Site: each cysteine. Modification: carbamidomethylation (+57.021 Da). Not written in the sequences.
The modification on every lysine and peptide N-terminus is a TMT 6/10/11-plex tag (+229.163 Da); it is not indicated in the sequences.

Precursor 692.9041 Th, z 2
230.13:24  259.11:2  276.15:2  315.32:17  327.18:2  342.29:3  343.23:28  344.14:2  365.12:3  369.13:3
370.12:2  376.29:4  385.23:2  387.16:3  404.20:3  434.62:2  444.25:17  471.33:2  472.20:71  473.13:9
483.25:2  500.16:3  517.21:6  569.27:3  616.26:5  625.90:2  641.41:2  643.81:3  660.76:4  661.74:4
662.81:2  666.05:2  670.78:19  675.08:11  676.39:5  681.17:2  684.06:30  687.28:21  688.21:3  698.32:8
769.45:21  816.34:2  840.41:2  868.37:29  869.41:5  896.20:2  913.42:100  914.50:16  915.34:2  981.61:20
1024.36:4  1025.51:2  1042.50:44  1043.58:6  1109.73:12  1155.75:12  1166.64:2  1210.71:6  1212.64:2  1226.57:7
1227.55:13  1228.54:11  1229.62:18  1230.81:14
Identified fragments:
mz,ion
276.15,y2
404.20,y3
517.21,y4
616.26,y5
687.28,y6
816.34,y7
913.42,y8
1042.50,y9
343.23,b1
472.20,b2
569.27,b3
698.32,b4
769.45,b5
868.37,b6
981.61,b7
1109.73,b8
1210.71,b9
259.11,y2-NH3
387.16,y3-NH3
500.16,y4-NH3
1024.36,y9-H2O
315.32,a1
444.25,a2
840.41,a6
684.06,prec-H2O^2+
473.13,b2 M+1
688.21,y6 M+1
869.41,b6 M+1
914.50,y8 M+1
1043.58,y9 M+1
Shortlist:
#1 IEPEAVLQTR, confident
Modified residues: only the fixed ones | Precursor error: +0.8 ppm | Explained intensity: 72% | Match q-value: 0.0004 | Organism: Homo sapiens | Neutral mass: 1383.794 Da | Residues whose order the peaks leave open: none

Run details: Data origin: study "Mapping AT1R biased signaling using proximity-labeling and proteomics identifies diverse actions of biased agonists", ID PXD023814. The sample was sourced from Homo sapiens. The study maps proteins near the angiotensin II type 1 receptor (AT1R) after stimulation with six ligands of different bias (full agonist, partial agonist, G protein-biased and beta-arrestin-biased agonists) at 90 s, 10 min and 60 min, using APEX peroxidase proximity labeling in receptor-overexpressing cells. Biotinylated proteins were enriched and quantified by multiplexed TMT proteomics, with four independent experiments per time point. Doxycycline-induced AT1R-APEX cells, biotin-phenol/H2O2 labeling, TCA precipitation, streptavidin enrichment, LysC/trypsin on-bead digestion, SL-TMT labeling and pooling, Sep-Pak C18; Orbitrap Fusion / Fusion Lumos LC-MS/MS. The sample: material: cells (streptavidin-enriched proximity-labeled proteins); genotype: doxycycline-inducible AT1R-APEX overexpression; extract: biotin-streptavidin enrichment; method: TMT multiplexed labeling, Orbitrap. The protease used was trypsin. MS/MS fragmentation: CID. Fragment masses are of low resolution, good to about 0.5 m/z.